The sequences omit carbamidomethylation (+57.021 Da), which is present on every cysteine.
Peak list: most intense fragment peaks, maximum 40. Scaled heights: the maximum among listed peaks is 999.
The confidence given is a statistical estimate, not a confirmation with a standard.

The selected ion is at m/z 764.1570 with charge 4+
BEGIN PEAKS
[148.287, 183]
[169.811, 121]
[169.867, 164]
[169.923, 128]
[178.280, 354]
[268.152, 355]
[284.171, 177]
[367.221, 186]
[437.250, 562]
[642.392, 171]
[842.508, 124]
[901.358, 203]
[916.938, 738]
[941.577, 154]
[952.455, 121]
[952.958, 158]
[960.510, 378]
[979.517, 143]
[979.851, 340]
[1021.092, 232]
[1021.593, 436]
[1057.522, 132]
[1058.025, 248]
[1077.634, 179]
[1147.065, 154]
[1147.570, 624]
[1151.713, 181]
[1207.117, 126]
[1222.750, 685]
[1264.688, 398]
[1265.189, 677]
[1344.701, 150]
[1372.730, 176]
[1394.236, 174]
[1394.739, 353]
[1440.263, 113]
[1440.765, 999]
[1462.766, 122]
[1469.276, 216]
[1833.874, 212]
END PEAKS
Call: TGKPIQSLVLPARGEIIYSLDGSDCVHK
ID confidence: probable
Mods: only the fixed ones; Precursor mass error: -0.9 ppm; Matched intensity: 68%; Cleavages seen: 13 of 27; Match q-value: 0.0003; Neutral mass: 3052.599 Da; Residues whose order the peaks leave open: K3-Q6, S7-L8, L10-P11, R13-S19, D21-D24
Peaks accounted for: 284.171 = y2, 268.152 = z2, 367.221 = z3, 901.358 = z8, 916.938 = z16++, 952.455 = z17++, 1057.522 = z19++, 1207.117 = z22++, 1440.263 = z26++, 960.510 = z26+++, 979.517 = z27+++, 642.392 = c6, 842.508 = c8, 941.577 = c9, 1151.713 = c11, 1222.750 = c12, 1021.092 = c19++, 1077.634 = c20++, 1264.688 = c24++, 1344.701 = c25++, 1394.236 = c26++, 1462.766 = c27++, 1833.874 = z16+H, 952.958 = z17++ iso1, 979.851 = z27+++ iso1, 1021.593 = c19++ iso1, 1058.025 = z19++ iso1, 1265.189 = c24++ iso1, 1394.739 = c26++ iso1

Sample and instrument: Species of origin: Mus musculus. Digest: trypsin. Mass spectrometer: LTQ Orbitrap. Fragmentation method: ETD.